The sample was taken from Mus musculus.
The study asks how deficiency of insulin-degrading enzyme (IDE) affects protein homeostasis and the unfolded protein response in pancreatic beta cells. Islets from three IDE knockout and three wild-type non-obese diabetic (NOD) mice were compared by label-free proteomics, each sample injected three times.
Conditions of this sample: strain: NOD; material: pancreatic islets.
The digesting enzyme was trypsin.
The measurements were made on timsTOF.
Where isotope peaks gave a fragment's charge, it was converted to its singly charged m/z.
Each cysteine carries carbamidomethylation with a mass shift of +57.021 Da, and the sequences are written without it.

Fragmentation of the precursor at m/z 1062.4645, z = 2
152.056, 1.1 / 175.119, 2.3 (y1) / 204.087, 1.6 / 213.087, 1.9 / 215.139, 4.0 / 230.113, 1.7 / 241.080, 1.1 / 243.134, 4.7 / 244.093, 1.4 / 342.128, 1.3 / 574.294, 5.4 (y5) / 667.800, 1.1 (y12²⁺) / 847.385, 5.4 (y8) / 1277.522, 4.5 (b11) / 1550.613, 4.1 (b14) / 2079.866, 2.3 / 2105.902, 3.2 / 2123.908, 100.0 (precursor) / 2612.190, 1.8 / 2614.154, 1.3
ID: TGFPEEESREDGTDAEQAR
Est. probability: 60%
Next best: none of these (confidence 40%)
Measured neutral mass: 2122.914 Da